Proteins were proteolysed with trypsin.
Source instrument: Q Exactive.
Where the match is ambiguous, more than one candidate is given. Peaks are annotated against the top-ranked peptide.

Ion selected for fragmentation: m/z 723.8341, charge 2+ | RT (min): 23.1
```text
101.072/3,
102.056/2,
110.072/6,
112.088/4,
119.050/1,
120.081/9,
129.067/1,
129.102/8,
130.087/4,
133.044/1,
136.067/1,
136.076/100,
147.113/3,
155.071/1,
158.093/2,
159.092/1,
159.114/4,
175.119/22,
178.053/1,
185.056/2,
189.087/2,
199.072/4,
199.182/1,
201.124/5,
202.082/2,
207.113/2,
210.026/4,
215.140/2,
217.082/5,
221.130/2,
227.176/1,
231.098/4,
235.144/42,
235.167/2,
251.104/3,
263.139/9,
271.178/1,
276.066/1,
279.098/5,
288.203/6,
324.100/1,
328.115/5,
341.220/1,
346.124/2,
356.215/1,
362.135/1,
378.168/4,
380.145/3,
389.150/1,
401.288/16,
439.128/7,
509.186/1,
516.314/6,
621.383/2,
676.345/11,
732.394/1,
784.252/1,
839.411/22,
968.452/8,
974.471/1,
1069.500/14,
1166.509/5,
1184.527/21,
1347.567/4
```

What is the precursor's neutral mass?
The value is 1445.654 Da, the product of (m/z − 1.00728) and 2.

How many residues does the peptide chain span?
A total of 11 residues.

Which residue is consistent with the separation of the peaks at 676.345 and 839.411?
Observed difference: 163.066. Matching residue: tyrosine (Y). Residue mass: 163.063.

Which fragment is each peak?
175.12 y1, 288.20 y2, 401.29 y3, 516.31 y4, 676.35 y5, 839.41 y6, 968.45 y7, 1069.50 y8, 1184.53 y9, 263.14 b2, 378.17 b3, 158.09 y1-NH3, 271.18 y2-NH3, 1166.51 y9-H2O, 235.14 a2, 189.09 int. DT-CO, 199.07 int. DT-H2O, 199.18 int. IL-CO, 217.08 int. DT, 227.18 int. IL, 231.10 int. TE, 251.10 int. YD-CO, 276.07 int. C[Carbamidomethyl]D, 279.10 int. YD, 324.10 int. YC[Carbamidomethyl], 328.12 int. DTE-H2O, 346.12 int. DTE, 362.14 int. YDT-H2O, 380.15 int. YDT, 389.15 int. C[Carbamidomethyl]DI, 439.13 int. YC[Carbamidomethyl]D, 509.19 int. YDTE, 102.06 imm E, 112.09 imm R-NH3, 133.04 imm C(cam), 136.08 imm Y

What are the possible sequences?
VYDTEYC[Carbamidomethyl]DILR (high, 99%)

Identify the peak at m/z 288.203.
The ion observed at m/z 288.203 is y2. It represents the last 2 residues (LR), charge 1+.

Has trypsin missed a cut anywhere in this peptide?
No missed cleavages.

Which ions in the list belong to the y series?
y1, y2, y3, y4, y5, y6, y7, y8 and y9.

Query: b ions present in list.
b2 and b3.